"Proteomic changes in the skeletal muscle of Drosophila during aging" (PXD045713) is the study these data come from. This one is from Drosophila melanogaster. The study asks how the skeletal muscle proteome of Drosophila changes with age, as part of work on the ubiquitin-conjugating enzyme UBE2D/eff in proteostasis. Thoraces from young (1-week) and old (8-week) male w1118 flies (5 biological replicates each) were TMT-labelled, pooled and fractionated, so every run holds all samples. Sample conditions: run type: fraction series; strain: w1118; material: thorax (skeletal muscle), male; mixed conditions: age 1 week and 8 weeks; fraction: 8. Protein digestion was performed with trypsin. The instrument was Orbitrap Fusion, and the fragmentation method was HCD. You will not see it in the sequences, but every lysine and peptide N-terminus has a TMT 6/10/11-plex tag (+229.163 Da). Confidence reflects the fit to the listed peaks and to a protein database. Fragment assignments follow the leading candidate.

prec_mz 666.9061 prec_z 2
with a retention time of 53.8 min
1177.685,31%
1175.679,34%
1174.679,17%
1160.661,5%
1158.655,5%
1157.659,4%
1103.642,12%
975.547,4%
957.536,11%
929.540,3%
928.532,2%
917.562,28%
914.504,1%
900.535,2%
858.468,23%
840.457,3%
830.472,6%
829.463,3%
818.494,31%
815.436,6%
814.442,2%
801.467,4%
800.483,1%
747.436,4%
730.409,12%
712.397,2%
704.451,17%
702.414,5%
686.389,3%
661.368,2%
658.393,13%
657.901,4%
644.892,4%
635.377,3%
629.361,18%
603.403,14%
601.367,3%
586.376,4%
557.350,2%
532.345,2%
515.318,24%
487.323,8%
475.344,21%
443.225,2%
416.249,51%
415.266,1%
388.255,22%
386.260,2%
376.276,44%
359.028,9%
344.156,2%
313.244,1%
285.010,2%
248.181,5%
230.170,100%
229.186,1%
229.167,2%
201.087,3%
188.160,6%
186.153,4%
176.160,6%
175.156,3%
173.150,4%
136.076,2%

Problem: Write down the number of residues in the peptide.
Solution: It has 7 residues.

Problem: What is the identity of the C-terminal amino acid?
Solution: That is lysine (K).

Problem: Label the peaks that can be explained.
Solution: 376.276 = y1, 475.344 = y2, 603.403 = y3, 704.451 = y4, 818.494 = y5, 917.562 = y6, 416.249 = b1, 515.318 = b2, 629.361 = b3, 730.409 = b4, 858.468 = b5, 957.536 = b6, 586.376 = y3-NH3, 800.483 = y5-H2O, 801.467 = y5-NH3, 900.535 = y6-NH3, 712.397 = b4-H2O, 840.457 = b5-H2O, 388.255 = a1, 487.323 = a2, 601.367 = a3, 702.414 = a4, 830.472 = a5, 929.540 = a6, 657.901 = precursor-H2O++, 658.393 = precursor-NH3++, 344.156 = int NTQ, 443.225 = int VNTQ, 230.170 = tag ion

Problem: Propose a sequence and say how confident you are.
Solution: WVNTQVK
Chance of being right: 0.99

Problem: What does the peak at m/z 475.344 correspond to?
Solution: The signal at m/z 475.344 corresponds to y2, namely the last 2 residues (VK), charge 1+.